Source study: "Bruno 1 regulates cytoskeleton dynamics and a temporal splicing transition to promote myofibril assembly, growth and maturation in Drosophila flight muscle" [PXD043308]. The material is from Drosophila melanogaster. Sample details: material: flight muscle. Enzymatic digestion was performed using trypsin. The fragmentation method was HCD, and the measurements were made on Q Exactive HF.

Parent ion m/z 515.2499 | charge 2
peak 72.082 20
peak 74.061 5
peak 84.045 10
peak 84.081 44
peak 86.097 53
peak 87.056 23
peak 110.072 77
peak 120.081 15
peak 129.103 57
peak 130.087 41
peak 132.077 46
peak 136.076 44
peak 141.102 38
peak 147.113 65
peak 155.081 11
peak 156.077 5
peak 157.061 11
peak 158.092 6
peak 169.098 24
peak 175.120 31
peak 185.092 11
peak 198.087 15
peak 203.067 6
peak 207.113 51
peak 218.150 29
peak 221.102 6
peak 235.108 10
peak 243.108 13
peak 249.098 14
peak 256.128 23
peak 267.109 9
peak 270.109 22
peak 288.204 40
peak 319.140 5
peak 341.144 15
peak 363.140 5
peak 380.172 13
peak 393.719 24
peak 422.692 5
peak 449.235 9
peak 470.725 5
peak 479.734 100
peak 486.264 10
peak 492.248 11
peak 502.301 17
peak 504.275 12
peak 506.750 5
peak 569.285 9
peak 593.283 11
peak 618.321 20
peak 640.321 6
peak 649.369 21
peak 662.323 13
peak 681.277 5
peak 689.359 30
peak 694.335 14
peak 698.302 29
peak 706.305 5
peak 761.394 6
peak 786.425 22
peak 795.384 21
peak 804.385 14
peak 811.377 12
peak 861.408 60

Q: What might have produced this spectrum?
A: APGDANSELR (confident)

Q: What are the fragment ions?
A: 84.045 [imm E-H2O], 86.097 [imm L/I], 87.056 [imm N], 141.102 [a2], 158.092 [y1-NH3], 169.098 [b2], 175.120 [y1], 270.109 [internal PGD], 288.204 [y2], 341.144 [b4], 422.692 [y8-NH3²⁺], 470.725 [y9-H2O²⁺], 479.734 [y9²⁺], 486.264 [y4-H2O], 504.275 [y4], 618.321 [y5], 689.359 [y6], 804.385 [y7], 861.408 [y8]

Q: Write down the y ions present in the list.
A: y1, y2, y4, y5, y6, y7, y8 and y9.

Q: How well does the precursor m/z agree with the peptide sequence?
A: From the calculated m/z, 515.2516, an error of -3.3 ppm follows.

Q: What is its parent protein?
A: GH07444p (Dmel\CG1309, Q9VZF1), residues 118 to 127.